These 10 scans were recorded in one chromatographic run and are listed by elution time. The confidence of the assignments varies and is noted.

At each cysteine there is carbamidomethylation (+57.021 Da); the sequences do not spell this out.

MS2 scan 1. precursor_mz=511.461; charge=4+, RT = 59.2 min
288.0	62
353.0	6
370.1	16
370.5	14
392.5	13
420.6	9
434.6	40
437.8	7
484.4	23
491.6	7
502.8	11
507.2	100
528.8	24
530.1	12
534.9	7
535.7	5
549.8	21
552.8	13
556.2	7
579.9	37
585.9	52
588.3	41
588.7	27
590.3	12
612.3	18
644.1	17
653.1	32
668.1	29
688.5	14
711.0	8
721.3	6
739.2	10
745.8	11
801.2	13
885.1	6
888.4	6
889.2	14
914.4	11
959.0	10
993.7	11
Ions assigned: 288.0 (y2 +IR), 801.2 (y6), 914.4 (y7 +I), 588.3 (y9++ +CT), 653.1 (y10++ +E), 688.5 (y11++ +A), 745.8 (y12++ +D), 590.3 (y14+++ +YD), 668.1 (b5), 739.2 (b6 +A), 370.1 (b6++), 434.6 (b7++ +E), 585.9 (b14+++), 556.2 (b9-H2O++), 507.2 (parent-H2O++++)
Possible identities:
#1 HHYDDAECTIFHNDIR, probability 99%
Bonds covered: 8 of 15
Observed mass: 2041.815 Da

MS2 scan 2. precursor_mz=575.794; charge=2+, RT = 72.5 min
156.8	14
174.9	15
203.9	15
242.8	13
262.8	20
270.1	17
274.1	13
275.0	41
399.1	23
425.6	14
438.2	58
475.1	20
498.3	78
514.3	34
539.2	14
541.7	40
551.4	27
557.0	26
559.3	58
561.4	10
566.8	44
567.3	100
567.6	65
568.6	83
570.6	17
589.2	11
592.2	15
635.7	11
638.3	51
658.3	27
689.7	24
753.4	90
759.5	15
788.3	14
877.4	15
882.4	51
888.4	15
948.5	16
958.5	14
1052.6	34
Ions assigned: 174.9 (y1 +R), 274.1 (y2 +V), 559.3 (y5 +DVA), 658.3 (y6 +V), 759.5 (y7 +T), 888.4 (y8 +E), 592.2 (b5), 877.4 (b8 +DVA), 475.1 (b4-H2O), 788.3 (b7-H2O), 958.5 (b9-H2O), 948.5 (a9), 566.8 (parent-H2O++), 567.6 (parent-NH3++)
Possible identities:
#1 FDETVDVAVR, probability 99%
Bonds covered: 6 of 9
Species: Desulfobacula toluolica
Observed mass: 1149.573 Da

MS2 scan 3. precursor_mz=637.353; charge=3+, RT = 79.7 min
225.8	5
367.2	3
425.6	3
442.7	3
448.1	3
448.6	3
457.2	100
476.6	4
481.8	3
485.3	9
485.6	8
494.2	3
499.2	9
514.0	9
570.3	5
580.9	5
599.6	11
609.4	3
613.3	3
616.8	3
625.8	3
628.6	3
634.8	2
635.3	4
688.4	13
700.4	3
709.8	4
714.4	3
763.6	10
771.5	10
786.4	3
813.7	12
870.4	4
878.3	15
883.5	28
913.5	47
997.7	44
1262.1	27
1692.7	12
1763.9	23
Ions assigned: 494.2 (y4), 688.4 (y6 +GH), 913.5 (y8 +PQ), 457.2 (y8++), 514.0 (y9++ +L), 570.3 (y10++ +L), 635.3 (y11++ +E), 763.6 (y13++ +KE), 813.7 (y14++ +T), 870.4 (y15++ +L), 580.9 (y15+++), 599.6 (y16+++ +G), 771.5 (b7), 442.7 (b8++ +L), 997.7 (b9 +L), 499.2 (b9++), 1692.7 (b15), 1763.9 (b16 +A), 613.3 (y5-H2O), 625.8 (y11-H2O++), 367.2 (b4-H2O), 485.3 (a5)
Possible identities:
#1 LGLTKEELLPQGHYIAK, probability 99%
Bonds covered: 12 of 16
Species: Desulfobacula toluolica
Observed mass: 1909.037 Da

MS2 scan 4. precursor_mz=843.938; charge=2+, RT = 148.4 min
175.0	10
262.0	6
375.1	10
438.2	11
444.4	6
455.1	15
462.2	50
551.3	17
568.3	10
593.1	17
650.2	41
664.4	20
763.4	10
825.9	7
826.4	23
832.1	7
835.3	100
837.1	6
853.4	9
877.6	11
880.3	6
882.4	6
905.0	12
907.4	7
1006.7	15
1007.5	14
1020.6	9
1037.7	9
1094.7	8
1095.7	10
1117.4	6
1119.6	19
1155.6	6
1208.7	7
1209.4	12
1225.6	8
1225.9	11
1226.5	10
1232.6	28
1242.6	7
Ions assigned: 262.0 (y2 +DK), 375.1 (y3 +L), 462.2 (y4 +S), 593.1 (y5 +M), 650.2 (y6 +G), 763.4 (y7 +L), 877.6 (y8 +N), 1006.7 (y9 +E), 1119.6 (y10 +L), 1232.6 (y11 +L), 455.1 (b4), 568.3 (b5 +L), 1037.7 (b9), 1094.7 (b10 +G), 1225.9 (b11 +M), 444.4 (y4-H2O), 438.2 (b4-NH3), 551.3 (b5-NH3), 664.4 (b6-NH3), 907.4 (b8-NH3), 1020.6 (b9-NH3), 1208.7 (b11-NH3), 835.3 (parent-H2O++)
Possible identities:
#1 QVNILLENLGMSLDK, probability 99%
Bonds covered: 10 of 14
Species: Desulfobacula toluolica
Observed mass: 1685.861 Da

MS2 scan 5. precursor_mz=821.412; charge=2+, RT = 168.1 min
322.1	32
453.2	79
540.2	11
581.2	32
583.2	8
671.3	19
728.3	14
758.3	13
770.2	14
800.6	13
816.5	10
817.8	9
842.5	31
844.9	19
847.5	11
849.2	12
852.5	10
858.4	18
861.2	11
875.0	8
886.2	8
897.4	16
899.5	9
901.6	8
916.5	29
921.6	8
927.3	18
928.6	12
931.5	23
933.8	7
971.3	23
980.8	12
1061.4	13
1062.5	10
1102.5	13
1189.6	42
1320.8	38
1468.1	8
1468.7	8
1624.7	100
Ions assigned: 322.1 (y2 +FR), 453.2 (y3 +M), 581.2 (y4 +Q), 728.3 (y5 +F), 842.5 (y6 +N), 971.3 (y7 +E), 1102.5 (y8 +M), 540.2 (b5), 671.3 (b6 +M), 800.6 (b7 +E), 1061.4 (b9 +NF), 1189.6 (b10 +Q), 1320.8 (b11 +M), 897.4 (b8-NH3), 1062.5 (b9 13C)
Possible identities:
#1 ALEILMENFQMFR, probability 99%
Bonds covered: 7 of 12
Species: Desulfobacula toluolica
Observed mass: 1640.809 Da

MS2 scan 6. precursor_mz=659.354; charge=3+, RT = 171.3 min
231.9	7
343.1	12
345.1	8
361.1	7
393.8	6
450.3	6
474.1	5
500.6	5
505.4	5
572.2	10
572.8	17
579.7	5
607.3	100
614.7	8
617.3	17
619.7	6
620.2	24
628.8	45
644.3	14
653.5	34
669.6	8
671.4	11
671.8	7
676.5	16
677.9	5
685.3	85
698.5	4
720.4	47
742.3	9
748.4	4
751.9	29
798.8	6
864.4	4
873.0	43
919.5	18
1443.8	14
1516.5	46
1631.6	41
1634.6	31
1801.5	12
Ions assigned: 345.1 (y3 +LGR), 607.3 (y5 +FD), 720.4 (y6 +I), 617.3 (y10++), 751.9 (y13++ +GIV), 343.1 (b3 +NDL), 474.1 (b4 +M), 644.3 (b6 +GI), 450.3 (b8++ +VR), 572.2 (b10++ +ED), 628.8 (b11++ +L), 685.3 (b12++ +I), 1631.6 (b14 +FD), 873.0 (b15++ +L), 619.7 (b11-H2O++), 676.5 (b12-H2O++), 653.5 (parent-H2O+++)
Possible identities:
#1 NDLMGIVREDLIFDLGR, probability 99%
Bonds covered: 10 of 16
Observed mass: 1975.040 Da

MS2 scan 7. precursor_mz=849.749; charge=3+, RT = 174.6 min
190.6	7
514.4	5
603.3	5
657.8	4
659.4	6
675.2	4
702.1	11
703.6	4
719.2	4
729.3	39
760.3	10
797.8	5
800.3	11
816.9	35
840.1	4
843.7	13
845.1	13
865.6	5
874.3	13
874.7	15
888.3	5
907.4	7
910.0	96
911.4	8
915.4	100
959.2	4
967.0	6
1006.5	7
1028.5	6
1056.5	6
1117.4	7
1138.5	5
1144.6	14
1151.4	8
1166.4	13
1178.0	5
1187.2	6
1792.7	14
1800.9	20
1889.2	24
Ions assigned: 729.3 (y7), 800.3 (y8 +A), 915.4 (y9 +D), 1028.5 (y10 +I), 702.1 (y14++), 888.3 (y18++), 1889.2 (y19 +N), 659.4 (b6), 675.2 (b13++), 703.6 (b14++ +G), 760.3 (b15++ +I), 816.9 (b16++ +I), 874.7 (b17++ +D), 910.0 (b18++ +A), 1151.4 (b23++), 1187.2 (b24++ +A), 865.6 (b17-H2O++), 1800.9 (b18-H2O), 1178.0 (b24-H2O++), 843.7 (parent-H2O+++)
Possible identities:
#1 LEGIFVNSDGIGFGIIDAPDAEAAR, probability 90%
Bonds covered: 11 of 24
Species: Desulfobacula toluolica
Observed mass: 2546.225 Da

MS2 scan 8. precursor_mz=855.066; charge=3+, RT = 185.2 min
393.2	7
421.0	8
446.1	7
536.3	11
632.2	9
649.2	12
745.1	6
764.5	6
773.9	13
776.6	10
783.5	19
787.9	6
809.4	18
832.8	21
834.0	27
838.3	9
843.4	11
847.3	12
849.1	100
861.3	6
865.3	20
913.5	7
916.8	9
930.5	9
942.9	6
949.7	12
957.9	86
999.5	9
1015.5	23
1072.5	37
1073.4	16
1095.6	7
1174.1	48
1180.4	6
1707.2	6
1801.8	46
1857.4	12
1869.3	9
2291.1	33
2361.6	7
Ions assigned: 773.9 (y13++), 809.4 (y14++ +A), 865.3 (y15++ +L), 957.9 (y17++ +NA), 1072.5 (y19++ +DI), 1174.1 (y21++ +GF), 783.5 (y21+++), 421.0 (b4), 536.3 (b5 +D), 649.2 (b6 +I), 834.0 (b8 +NA), 916.8 (b17++), 764.5 (y13-H2O++), 632.2 (b6-NH3), 930.5 (b9-NH3), 393.2 (a4), 843.4 (y7-NH3 or b16-H2O++), 849.1 (parent-H2O+++)
Possible identities:
#1 DTGFDINALADINETLEKEVMPK, probability 90%
Bonds covered: 8 of 22
Species: Desulfobacula toluolica
Observed mass: 2562.176 Da

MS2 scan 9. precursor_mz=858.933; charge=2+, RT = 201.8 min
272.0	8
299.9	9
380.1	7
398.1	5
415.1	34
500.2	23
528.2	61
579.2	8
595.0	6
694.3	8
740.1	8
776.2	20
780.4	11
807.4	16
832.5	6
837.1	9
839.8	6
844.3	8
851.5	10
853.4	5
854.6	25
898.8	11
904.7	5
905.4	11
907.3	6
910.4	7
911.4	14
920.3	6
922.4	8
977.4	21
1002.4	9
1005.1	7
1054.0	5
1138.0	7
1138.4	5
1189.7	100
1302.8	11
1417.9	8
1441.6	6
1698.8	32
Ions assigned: 579.2 (y4), 694.3 (y5 +D), 807.4 (y6 +L), 920.3 (y7 +I), 977.4 (y8 +G), 1189.7 (y10 +PD), 1302.8 (y11 +I), 1417.9 (y12 +D), 299.9 (b2 +WI), 415.1 (b3 +D), 528.2 (b4 +I), 740.1 (b6 +PD), 910.4 (b8 +GI), 1138.4 (b10 +LD), 398.1 (b3-NH3), 272.0 (a2), 500.2 (a4)
Possible identities:
#1 WIDIPDGILDMLCR, probability 99%
Bonds covered: 8 of 13
Species: Desulfobacula toluolica
Observed mass: 1715.851 Da

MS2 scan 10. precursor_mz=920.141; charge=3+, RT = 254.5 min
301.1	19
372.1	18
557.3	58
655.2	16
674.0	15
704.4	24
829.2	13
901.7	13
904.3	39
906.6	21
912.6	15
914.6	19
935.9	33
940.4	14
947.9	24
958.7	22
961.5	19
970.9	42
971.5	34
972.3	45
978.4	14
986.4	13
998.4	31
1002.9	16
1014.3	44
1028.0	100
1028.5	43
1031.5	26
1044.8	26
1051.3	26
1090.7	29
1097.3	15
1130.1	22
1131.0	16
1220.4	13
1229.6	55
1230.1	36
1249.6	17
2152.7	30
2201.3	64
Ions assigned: 301.1 (y3 +GPK), 372.1 (y4 +A), 557.3 (y6 +GQ), 704.4 (y7 +F), 655.2 (b7), 935.9 (b19++), 971.5 (b20++ +A), 1028.0 (b21++ +I), 1130.1 (b23++ +FG), 1229.6 (b25++ +QA), 958.7 (y19-H2O++), 1249.6 (b26-H2O++ or b26-NH3++), 914.6 (parent-H2O+++)
Possible identities:
#1 VAGGQEIGLACDIAISSDLAIFGQAGPK, probability 60%
Observed mass: 2757.401 Da

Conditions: Sample: Desulfobacula toluolica Tol2. The sample: strain: Tol2; material: cells. Proteins were proteolysed with trypsin. MS/MS acquired on Bruker Daltonics amaZon series. The fragment scans are low resolution (about ±0.5 m/z).